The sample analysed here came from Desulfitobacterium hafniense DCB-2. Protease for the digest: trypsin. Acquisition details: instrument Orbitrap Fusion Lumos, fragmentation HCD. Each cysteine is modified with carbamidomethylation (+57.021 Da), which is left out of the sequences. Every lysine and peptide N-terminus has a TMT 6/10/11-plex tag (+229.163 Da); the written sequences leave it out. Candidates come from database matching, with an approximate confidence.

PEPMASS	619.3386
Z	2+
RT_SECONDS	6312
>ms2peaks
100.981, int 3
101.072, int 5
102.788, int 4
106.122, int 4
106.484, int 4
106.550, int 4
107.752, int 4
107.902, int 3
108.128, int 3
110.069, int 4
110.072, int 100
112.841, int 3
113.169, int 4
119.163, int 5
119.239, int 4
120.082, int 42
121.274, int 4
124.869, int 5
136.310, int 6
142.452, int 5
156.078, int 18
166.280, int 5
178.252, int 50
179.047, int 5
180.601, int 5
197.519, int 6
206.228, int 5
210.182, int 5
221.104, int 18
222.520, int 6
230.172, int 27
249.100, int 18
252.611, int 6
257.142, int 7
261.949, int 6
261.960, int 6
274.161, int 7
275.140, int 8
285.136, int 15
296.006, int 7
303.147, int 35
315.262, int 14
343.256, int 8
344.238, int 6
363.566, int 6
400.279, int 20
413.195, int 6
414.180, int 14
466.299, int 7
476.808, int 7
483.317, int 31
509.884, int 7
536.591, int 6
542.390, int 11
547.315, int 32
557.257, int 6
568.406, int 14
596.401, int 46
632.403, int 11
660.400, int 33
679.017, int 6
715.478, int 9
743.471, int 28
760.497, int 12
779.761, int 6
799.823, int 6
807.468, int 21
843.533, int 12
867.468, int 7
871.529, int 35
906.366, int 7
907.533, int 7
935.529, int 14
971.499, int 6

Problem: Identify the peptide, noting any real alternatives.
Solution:
1) IGM(ox)IFQHF [almost certain]

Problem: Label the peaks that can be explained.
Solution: y2 303.147, b1 343.256, b2 400.279, b3 547.315, b4 660.400, b5 807.468, b6 935.529, y2-H2O 285.136, y3-H2O 413.195, y3-NH3 414.180, b3-CH4SO 483.317, b4-CH4SO 596.401, b5-CH4SO 743.471, b6-CH4SO 871.529, a1 315.262, a4 632.403, a6 907.533, imm(Q) 101.072, imm(H) 110.072, imm(F) 120.082, whole tag 230.172